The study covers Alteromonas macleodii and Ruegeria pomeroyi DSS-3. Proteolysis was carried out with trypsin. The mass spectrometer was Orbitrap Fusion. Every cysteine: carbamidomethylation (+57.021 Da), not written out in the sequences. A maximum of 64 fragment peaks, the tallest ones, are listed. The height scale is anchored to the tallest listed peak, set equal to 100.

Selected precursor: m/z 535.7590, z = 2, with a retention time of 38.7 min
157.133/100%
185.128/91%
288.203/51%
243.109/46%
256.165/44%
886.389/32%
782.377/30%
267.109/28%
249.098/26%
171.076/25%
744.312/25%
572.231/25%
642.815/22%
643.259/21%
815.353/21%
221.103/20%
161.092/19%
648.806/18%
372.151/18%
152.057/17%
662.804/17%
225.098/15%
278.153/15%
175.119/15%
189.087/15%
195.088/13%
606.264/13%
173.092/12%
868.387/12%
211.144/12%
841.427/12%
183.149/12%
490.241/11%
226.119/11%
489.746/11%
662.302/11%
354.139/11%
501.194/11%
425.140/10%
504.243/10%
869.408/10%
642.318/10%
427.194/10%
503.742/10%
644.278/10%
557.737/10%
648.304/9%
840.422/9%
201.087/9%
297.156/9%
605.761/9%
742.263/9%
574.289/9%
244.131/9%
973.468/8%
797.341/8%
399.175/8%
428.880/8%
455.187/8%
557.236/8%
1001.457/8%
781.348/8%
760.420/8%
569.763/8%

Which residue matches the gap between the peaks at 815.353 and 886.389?
Between the peaks lies a gap of 71.036, matching alanine (A), for which the residue mass is 71.037.

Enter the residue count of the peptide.
It contains 11 residues.

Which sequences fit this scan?
ALAATAAEEHS - almost certain, 99%

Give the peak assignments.
ion	m/z
a2	157.133
internal-AT	173.092
b2	185.128
internal-AE	201.087
y2-H2O	225.098
internal-AAT-H2O	226.119
y2	243.109
internal-AAT	244.131
internal-EH-H2O	249.098
b3	256.165
internal-EH	267.109
y3-H2O	354.139
y3	372.151
y8-H2O(2+)	399.175
y4	501.194
y5	572.231
y7	744.312
y8-H2O	797.341
y8	815.353
y9-H2O	868.387
y9	886.389

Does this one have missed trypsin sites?
There are none.

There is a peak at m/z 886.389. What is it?
The ion at m/z 886.389 is y9, corresponding to the last 9 residues (AATAAEEHS), charge 1+.